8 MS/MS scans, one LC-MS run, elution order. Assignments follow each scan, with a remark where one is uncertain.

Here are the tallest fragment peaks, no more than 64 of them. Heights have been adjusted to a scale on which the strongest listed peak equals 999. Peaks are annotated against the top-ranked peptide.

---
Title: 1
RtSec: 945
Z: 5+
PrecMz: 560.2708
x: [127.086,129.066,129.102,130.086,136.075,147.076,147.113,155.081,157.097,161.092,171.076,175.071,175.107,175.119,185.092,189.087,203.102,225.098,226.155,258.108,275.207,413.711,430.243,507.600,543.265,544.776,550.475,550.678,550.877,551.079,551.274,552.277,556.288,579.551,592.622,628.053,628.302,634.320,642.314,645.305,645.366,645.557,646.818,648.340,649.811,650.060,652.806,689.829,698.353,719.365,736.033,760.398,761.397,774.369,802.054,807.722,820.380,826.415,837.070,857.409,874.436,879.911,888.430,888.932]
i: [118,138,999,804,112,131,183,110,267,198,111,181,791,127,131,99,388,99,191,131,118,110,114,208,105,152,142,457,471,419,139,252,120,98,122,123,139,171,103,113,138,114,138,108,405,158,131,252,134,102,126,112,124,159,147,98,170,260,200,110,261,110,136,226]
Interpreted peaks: 147.113 [y1 +K], 275.207 [y2 +K], 645.366 [y5 +NQQ], 760.398 [y6 +N[Deamidated]], 874.436 [y7 +N], 552.277 [y9²⁺ +TQ], 689.829 [y12²⁺ +SST], 888.430 [y16²⁺], 592.622 [y16³⁺], 807.722 [y22³⁺], 203.102 [b2 +TT], 129.102 [y1-H2O], 130.086 [y1-NH3], 543.265 [y9-H2O²⁺], 879.911 [y16-NH3²⁺], 185.092 [b2-H2O], 175.107 [a2], 430.243 [internal-GPKF], 888.932 [y16²⁺ 13C]
Putative peptide: TTSSTDGPKFPGDKSSTTQNN[Deamidated]NQQKK
Chance of being right: 70%
Not ruled out: TTSSTDGPKFPGDKSSTTQN[Deamidated]NNQQKK, probability 5%; TTSSTDGPKFPGDKSSTTQNNN[Deamidated]QQKK, probability 5%
These differ only in where the modification sits.

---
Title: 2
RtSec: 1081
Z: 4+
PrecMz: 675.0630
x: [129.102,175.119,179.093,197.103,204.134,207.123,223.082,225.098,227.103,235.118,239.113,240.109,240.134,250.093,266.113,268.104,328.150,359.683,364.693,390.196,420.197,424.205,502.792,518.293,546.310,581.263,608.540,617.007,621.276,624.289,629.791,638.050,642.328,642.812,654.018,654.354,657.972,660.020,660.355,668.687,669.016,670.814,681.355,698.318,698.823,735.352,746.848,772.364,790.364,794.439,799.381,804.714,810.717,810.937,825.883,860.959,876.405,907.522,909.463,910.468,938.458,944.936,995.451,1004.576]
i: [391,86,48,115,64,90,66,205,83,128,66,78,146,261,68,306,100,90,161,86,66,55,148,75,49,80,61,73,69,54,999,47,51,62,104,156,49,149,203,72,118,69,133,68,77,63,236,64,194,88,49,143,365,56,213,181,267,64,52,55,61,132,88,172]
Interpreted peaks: 175.119 [y1 +R], 546.310 [y5], 359.683 [y7²⁺ +GD], 424.205 [y8²⁺ +E], 581.263 [y12²⁺], 629.791 [y13²⁺ +P], 420.197 [y13³⁺], 698.318 [y14²⁺ +H], 746.848 [y15²⁺ +P], 790.364 [y16²⁺ +S], 876.405 [y18²⁺ +TA], 944.936 [y19²⁺ +H], 995.451 [y20²⁺ +T], 735.352 [y22³⁺ +TL], 810.717 [y24³⁺ +PE], 268.104 [b2 +[Carbamyl]-SH], 825.883 [b16²⁺], 621.276 [y13-NH3²⁺], 250.093 [b2-H2O], 240.109 [a2], 670.814 [precursor-NH3⁴⁺], 207.123 [internal-HP-CO], 227.103 [internal-PE], 235.118 [internal-HP], 239.113 [internal-TH], 328.150 [internal-PET], 698.823 [y14²⁺ 13C]
Putative peptide: [Carbamyl]-SHPETLTHTASPHPGGAEEGDRSGAR
Chance of being right: 99%
Not ruled out: none

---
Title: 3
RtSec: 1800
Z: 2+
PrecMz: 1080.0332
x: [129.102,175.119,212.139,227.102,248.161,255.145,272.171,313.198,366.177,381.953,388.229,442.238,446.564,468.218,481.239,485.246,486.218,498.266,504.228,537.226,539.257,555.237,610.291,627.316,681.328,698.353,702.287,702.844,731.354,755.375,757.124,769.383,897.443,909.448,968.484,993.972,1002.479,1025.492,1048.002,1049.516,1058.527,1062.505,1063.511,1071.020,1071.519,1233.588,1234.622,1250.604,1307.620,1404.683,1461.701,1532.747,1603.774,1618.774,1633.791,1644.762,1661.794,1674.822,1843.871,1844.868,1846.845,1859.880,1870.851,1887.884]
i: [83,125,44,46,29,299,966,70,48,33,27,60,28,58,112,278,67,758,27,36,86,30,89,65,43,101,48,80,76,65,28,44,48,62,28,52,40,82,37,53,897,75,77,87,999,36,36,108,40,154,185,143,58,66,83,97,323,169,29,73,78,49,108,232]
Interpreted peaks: 175.119 [y1 +R], 272.171 [y2 +P], 498.266 [y4 +PE], 769.383 [y7 +AAE], 897.443 [y9 +GA], 968.484 [y10 +A], 1025.492 [y11 +G], 1250.604 [y14 +PGA], 1307.620 [y15 +G], 1404.683 [y16 +P], 702.844 [y16²⁺], 1603.774 [y19 +AAG], 1674.822 [y20 +A], 1846.845 [y22 +GD], 313.198 [b2 +[Carbamyl]-LR], 485.246 [b4 +GD], 627.316 [b6 +AA], 698.353 [b7 +A], 755.375 [b8 +G], 909.448 [b10 +PG], 1063.511 [b12 +PG], 1461.701 [b18], 731.354 [b18²⁺], 1532.747 [b19 +A], 1661.794 [b20 +E], 1887.884 [b22 +PE], 255.145 [y2-NH3], 481.239 [y4-NH3], 1233.588 [y14-NH3], 468.218 [b4-NH3], 539.257 [b5-NH3], 610.291 [b6-NH3], 681.328 [b7-NH3], 1644.762 [b20-NH3], 1870.851 [b22-NH3], 129.102 [a1], 1633.791 [a20], 1859.880 [a22], 1071.020 [precursor-H2O²⁺], 1071.519 [precursor-NH3²⁺], 227.102 [internal-EP]
Putative peptide: [Carbamyl]-LRGDAAAGPGPGAGAGAAAEPEPR
Chance of being right: 99%
Not ruled out: none

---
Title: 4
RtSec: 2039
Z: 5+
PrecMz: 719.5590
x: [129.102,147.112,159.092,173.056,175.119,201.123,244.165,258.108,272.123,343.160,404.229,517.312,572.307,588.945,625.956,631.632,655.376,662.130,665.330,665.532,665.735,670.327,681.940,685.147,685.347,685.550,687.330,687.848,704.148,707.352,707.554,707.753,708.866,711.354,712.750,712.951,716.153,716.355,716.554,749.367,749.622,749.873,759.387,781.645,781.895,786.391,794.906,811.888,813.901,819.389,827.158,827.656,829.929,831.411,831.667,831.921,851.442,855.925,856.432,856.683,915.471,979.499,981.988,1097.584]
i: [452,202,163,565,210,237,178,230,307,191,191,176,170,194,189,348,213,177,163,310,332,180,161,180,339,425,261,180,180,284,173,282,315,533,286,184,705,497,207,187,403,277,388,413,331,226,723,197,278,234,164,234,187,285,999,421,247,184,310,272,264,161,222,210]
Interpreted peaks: 175.119 [y1 +R], 708.866 [y12²⁺], 759.387 [y13²⁺ +T], 794.906 [y14²⁺ +A], 851.442 [y15²⁺ +L], 915.471 [y16²⁺ +Q], 979.499 [y17²⁺ +Q], 665.330 [y29⁵⁺], 685.147 [y30⁵⁺ +V], 173.056 [b1 +[Carbamyl]-E], 272.123 [b2 +V], 343.160 [b3 +A], 588.945 [b15³⁺], 631.632 [b16³⁺ +Q], 786.391 [y14-NH3²⁺], 716.153 [precursor-NH3⁵⁺], 665.532 [y29⁵⁺ 13C], 665.735 [y29⁵⁺ 13C2], 685.347 [y30⁵⁺ 13C], 685.550 [y30⁵⁺ 13C2], 716.355 [precursor-NH3⁵⁺ 13C], 716.554 [precursor-NH3⁵⁺ 13C2]
Putative peptide: [Carbamyl]-EVAEKQEATRQDHAQQLATAAEEREASLRER
Chance of being right: 90%
Not ruled out: none

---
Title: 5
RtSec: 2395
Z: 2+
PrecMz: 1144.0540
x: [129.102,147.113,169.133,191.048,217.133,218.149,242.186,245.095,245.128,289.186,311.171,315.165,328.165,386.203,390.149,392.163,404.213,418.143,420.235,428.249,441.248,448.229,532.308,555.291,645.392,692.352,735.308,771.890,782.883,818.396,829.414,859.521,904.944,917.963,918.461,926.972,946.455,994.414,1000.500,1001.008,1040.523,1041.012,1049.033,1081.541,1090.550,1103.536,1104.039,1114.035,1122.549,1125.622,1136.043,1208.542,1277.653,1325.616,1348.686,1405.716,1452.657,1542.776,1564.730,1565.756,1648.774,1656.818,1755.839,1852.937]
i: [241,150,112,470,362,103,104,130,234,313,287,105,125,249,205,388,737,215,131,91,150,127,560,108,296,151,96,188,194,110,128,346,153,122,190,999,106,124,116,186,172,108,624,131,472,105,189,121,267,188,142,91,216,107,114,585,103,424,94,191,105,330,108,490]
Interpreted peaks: 147.113 [y1 +K], 218.149 [y2 +A], 289.186 [y3 +A], 404.213 [y4 +D], 532.308 [y5 +K], 645.392 [y6 +L], 859.521 [y8 +TL], 1277.653 [y12], 1348.686 [y13 +A], 1405.716 [y14 +G], 1542.776 [y15 +H], 771.890 [y15²⁺], 1656.818 [y16 +N], 1852.937 [y18 +PV], 926.972 [y18²⁺], 1000.500 [y19²⁺ +F], 1049.033 [y20²⁺ +P], 191.048 [b1 +[Carbamyl]-M[Oxidation]], 129.102 [y1-H2O], 386.203 [y4-H2O], 917.963 [y18-H2O²⁺], 918.461 [y18-NH3²⁺], 1040.523 [y20-NH3²⁺], 818.396 [b7-CH4SO], 946.455 [b9-CH4SO], 217.133 [internal-PF-CO], 242.186 [internal-LK], 245.128 [internal-PF], 311.171 [internal-PVN], 315.165 [internal-KDA], 428.249 [internal-LKDA], 441.248 [internal-PFPV], 448.229 [internal-PVNH], 555.291 [internal-PFPVN], 692.352 [internal-PFPVNH], 1001.008 [y19²⁺ 13C]
Putative peptide: [Carbamyl]-M[Oxidation]PFPVNHGASSEDTLLKDAAK
Chance of being right: 99%
Not ruled out: none

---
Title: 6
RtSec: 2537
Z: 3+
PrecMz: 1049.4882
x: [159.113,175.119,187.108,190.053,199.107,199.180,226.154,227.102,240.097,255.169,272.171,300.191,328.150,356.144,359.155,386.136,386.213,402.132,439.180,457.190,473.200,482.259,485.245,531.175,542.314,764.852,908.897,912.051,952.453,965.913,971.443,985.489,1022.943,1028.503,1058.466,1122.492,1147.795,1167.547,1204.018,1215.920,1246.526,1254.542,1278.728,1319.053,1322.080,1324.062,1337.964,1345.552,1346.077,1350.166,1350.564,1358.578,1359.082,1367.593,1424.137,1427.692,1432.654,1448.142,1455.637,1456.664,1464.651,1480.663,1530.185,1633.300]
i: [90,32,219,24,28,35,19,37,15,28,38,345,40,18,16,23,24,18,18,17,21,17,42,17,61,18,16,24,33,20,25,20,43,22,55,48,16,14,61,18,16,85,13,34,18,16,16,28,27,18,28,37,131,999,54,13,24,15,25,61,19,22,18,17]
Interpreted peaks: 175.119 [y1 +R], 272.171 [y2 +P], 386.213 [y3 +N], 542.314 [y4 +R], 485.245 [y8²⁺], 764.852 [y13²⁺], 908.897 [y15²⁺ +C[Carbamidomethyl]Q], 965.913 [y16²⁺ +N], 1022.943 [y17²⁺ +N], 1058.466 [y18²⁺ +A], 1122.492 [y19²⁺ +Q], 1204.018 [y20²⁺ +Y], 1254.542 [y21²⁺ +T], 1319.053 [y22²⁺ +E], 1367.593 [y23²⁺ +P], 1424.137 [y24²⁺ +I], 1480.663 [y25²⁺ +L], 187.108 [b2 +SV], 300.191 [b3 +L], 952.453 [y8-NH3], 1358.578 [y23-H2O²⁺], 1359.082 [y23-NH3²⁺], 159.113 [a2], 199.107 [internal-PE-CO], 227.102 [internal-PE], 328.150 [internal-PET]
Putative peptide: SVLIPETYQANNC[Carbamidomethyl]QGVC[Carbamidomethyl]GWPQSDRNPR
Chance of being right: 99%
Not ruled out: none

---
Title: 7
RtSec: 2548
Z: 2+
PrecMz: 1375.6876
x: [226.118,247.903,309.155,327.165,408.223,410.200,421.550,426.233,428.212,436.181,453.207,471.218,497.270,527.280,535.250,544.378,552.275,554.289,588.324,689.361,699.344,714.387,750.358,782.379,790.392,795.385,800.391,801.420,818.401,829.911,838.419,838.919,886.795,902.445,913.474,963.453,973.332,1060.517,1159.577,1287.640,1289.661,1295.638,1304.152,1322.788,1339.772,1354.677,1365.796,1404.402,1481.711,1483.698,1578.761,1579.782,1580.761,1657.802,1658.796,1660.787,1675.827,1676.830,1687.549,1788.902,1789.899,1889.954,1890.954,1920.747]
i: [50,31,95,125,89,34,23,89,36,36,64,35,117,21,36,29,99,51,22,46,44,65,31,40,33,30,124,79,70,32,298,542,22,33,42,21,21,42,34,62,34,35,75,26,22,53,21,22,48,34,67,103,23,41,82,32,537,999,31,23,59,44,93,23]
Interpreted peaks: 714.387 [y6], 801.420 [y7 +S], 1060.517 [y9 +C[Carbamidomethyl]V], 1159.577 [y10 +V], 1287.640 [y11 +Q], 1481.711 [y13 +GH], 1578.761 [y14 +P], 1675.827 [y15 +P], 838.419 [y15²⁺], 1788.902 [y16 +I], 1889.954 [y17 +T], 471.218 [b4], 1657.802 [y15-H2O], 1658.796 [y15-NH3], 829.911 [y15-NH3²⁺], 453.207 [b4-H2O], 552.275 [b5-H2O], 309.155 [internal-PQT-H2O], 327.165 [internal-PQT], 426.233 [internal-PQTV], 497.270 [internal-PQTVA], 554.289 [internal-PQTVAG], 838.919 [y15²⁺ 13C], 1676.830 [y15 13C], 1890.954 [y17 13C]
Putative peptide: [Carbamyl]-TPQTVAGYTIPPGHQVC[Carbamidomethyl]VSPTVNQR
Chance of being right: 90%
Not ruled out: none

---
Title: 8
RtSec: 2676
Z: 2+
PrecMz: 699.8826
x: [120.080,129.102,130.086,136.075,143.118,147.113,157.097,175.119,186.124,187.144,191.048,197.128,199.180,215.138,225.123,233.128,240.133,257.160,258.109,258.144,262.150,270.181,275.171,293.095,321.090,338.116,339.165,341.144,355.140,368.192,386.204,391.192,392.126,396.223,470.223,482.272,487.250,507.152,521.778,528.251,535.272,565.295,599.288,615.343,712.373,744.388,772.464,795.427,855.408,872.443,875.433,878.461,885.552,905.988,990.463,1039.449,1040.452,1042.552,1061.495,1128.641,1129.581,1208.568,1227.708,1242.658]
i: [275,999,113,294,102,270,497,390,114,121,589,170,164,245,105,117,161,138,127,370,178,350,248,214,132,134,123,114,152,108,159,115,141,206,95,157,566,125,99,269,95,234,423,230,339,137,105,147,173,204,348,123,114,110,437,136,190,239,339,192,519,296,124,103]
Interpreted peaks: 147.113 [y1 +K], 275.171 [y2 +Q], 487.250 [y4 +PD], 615.343 [y5 +K], 744.388 [y6 +E], 872.443 [y7 +Q], 1042.552 [y9 +GL], 521.778 [y9²⁺], 1129.581 [y10 +S], 565.295 [y10²⁺], 1242.658 [y11 +L], 157.097 [b1 +[Carbamyl]-L], 270.181 [b2 +L], 130.086 [y1-NH3], 257.160 [y2-H2O], 258.144 [y2-NH3], 470.223 [y4-NH3], 396.223 [b4-H2O], 129.102 [a1], 341.144 [internal-PDQ], 368.192 [internal-QEK-H2O], 386.204 [internal-QEK]
Putative peptide: [Carbamyl]-LLSGLQEKPDQK
Chance of being right: 99%
Not ruled out: none

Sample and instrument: The biological material was derived from Homo sapiens. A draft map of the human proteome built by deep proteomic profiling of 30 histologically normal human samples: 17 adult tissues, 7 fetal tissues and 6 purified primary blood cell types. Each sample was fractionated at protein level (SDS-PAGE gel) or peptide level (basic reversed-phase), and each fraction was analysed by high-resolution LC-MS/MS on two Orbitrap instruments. Experimental condition: clinical group: histologically normal; time: fetal; material: testis; extract: basic reversed-phase peptide fractionation; method: basic reversed-phase fractionation, LTQ Orbitrap Elite; fraction: 09. Digestion enzyme: trypsin. Fragmentation used: HCD.